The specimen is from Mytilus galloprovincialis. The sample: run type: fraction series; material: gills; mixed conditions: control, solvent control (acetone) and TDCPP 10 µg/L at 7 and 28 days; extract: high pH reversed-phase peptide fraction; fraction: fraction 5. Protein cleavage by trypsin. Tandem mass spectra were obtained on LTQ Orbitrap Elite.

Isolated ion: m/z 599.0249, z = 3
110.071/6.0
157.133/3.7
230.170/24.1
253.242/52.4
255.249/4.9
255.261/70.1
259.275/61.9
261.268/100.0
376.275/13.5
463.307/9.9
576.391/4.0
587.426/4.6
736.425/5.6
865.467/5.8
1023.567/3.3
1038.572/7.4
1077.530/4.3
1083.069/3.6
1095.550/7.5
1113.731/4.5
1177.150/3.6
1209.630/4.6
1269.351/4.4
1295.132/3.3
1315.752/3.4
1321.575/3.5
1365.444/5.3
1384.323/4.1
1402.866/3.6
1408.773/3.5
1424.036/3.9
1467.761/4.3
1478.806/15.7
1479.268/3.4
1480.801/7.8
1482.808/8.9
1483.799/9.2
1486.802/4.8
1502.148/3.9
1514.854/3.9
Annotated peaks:
- 376.275: y1+
- 463.307: y2+
- 576.391: y3+
- 736.425: y4+
- 865.467: y5+
- 1095.550: y7+
- 587.426: b1+
- 1077.530: y7-H2O+
- 1315.752: b7-NH3+
- 230.170: intact tag
Suggested sequence: [TMT6plex]-K[TMT6plex]ITEEC[Carbamidomethyl]LSK[TMT6plex], probability 90%
Mods: a TMT 6/10/11-plex tag on the N-terminus, a TMT 6/10/11-plex tag on K1, carbamidomethylation on C6 and a TMT 6/10/11-plex tag on K9 | Theoretical neutral mass: 1794.0530 Da | Precursor error: -0.0 ppm | Protein match: Chitin-binding type-4 domain-containing protein (MGAL_10B079766, A0A8B6HPZ3) | Location: 116-124